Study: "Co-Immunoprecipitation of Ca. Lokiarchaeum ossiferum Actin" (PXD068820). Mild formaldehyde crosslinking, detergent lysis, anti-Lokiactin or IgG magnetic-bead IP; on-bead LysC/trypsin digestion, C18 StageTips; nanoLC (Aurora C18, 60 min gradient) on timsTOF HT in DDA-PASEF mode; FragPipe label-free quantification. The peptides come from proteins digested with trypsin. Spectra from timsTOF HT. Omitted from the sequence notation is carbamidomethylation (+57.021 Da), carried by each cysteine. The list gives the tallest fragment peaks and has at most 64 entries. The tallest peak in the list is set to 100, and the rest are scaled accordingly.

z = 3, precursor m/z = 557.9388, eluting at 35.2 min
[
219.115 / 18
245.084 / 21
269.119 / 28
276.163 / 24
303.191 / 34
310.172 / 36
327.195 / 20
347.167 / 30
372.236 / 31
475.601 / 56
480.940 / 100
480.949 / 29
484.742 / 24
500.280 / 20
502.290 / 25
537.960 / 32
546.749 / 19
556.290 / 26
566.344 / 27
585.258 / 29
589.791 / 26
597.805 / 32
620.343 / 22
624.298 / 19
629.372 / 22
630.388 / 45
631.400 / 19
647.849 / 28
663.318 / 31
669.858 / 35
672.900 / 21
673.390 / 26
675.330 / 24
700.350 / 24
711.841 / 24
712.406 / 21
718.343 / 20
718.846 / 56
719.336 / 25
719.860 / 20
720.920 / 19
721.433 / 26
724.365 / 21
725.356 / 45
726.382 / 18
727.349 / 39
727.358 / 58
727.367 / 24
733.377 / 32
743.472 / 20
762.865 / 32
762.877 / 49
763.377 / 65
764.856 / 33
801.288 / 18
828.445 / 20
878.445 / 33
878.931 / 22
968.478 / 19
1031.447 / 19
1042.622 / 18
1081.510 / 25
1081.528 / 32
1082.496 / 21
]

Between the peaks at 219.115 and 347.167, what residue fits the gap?
A difference of 128.052 is observed; it matches glutamine (Q), residue mass 128.059.

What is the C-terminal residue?
K (lysine).

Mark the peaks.
310.17 -> y2 +YK, 724.37 -> y6, 1081.51 -> y9 +NDK, 597.81 -> y10²⁺ +I, 663.32 -> y11²⁺ +M, 727.35 -> y12²⁺ +Q, 762.88 -> y13²⁺ +A, 219.12 -> b2 +FA, 347.17 -> b3 +Q, 718.34 -> y12-H2O²⁺, 718.85 -> y12-NH3²⁺, 763.38 -> y13²⁺ isotope

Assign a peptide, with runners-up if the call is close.
FAQMINDKGDELYK, 0.99

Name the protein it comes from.
Tetratricopeptide repeat protein (NEF87_002794, A0ABY6HSM3), residues 281 to 294.

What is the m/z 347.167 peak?
The signal at m/z 347.167 is annotated b3: the first 3 residues (FAQ), charge 1+.

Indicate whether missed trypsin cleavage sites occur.
The count is 1, after K8.

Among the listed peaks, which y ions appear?
y2, y6, y9, y10, y11, y12 and y13.